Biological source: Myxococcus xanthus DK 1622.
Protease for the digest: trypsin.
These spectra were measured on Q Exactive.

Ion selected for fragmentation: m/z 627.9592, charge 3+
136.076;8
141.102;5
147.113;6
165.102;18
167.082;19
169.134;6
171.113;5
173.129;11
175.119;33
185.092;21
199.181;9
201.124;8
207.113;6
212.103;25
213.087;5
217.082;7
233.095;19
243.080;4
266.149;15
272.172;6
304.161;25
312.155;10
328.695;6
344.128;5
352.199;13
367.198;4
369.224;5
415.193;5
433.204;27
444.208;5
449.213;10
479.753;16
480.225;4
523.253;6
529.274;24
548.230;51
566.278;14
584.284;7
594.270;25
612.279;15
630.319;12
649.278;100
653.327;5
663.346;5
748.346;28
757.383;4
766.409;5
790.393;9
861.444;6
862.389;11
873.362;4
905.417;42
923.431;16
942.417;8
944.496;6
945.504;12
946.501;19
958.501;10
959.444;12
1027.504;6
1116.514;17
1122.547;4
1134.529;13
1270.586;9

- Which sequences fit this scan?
  EMTLHPVDPNVTDEER (confidence 99%)

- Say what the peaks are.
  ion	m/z
y1	175.119
y2	304.161
y3	433.204
y4	548.230
y5	649.278
y6	748.346
y7	862.389
y8	959.444
y8++	480.225
y11	1270.586
b5	612.279
b8	923.431
b10	1134.529
y3-H2O	415.193
y8-NH3	942.417
b2-H2O	243.080
b3-H2O	344.128
b5-H2O	594.270
b7-H2O	790.393
b8-H2O	905.417
b10-H2O	1116.514
a2	233.095
a5	584.284
internal VT-CO	173.129
internal DP-CO	185.092
internal VT	201.124
internal PN	212.103
internal DP	213.087
internal TD	217.082
internal PVD	312.155
internal TLH	352.199
internal HPVD	449.213
internal PVDPN	523.253

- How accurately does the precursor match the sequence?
  m/z (calc) = 627.9598; error = -0.9 ppm.

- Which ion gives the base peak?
  m/z 649.278, ion y5, the last 5 residues (TDEER), charge 1+.

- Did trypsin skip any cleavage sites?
  It has none.